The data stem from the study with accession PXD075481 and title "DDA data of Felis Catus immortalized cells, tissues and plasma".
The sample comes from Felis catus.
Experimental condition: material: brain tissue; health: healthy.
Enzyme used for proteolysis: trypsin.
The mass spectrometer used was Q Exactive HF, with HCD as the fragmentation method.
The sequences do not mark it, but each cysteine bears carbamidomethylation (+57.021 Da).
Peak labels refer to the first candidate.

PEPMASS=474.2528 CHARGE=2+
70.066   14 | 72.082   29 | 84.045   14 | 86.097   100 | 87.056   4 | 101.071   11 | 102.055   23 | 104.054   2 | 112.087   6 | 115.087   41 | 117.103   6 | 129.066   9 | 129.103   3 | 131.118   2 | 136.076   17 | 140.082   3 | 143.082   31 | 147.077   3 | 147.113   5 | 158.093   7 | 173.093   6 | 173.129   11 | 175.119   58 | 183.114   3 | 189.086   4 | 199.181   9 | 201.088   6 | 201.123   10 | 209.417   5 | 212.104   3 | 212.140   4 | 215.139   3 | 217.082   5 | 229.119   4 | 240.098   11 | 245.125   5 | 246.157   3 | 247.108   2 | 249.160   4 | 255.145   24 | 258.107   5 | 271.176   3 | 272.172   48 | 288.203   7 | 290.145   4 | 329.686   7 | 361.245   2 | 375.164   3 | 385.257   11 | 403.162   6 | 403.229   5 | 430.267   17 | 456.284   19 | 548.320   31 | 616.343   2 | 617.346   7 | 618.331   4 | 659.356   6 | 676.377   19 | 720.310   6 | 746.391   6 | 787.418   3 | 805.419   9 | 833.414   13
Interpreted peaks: 175.119: y(1); 272.172: y(2); 385.257: y(3); 548.320: y(4); 676.377: y(5); 805.419: y(6); 143.082: b(2); 158.093: y(1)-NH3; 255.145: y(2)-NH3; 659.356: y(5)-NH3; 787.418: y(6)-H2O; 115.087: a(2); 173.093: AE-CO internal; 201.088: AE internal; 240.098: EQ-H2O internal; 258.107: EQ internal; 70.066: imm(P); 84.045: imm(E-H2O); 86.097: imm(L/I); 101.071: imm(Q); 102.055: imm(E); 112.087: imm(R-NH3); 136.076: imm(Y)
Sequence: AAEQYIPR (prob. 0.99)
PTMs: none
Molecular formula: C42H66N12O13
Matched intensity: 66%
Backbone bonds with an ion: 6 of 7
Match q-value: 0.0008
Protein: Fatty acid synthase (FASN, A0ABI7YDG3)
Residues: 2586-2593
Species: Felis catus
Order taken from the database: none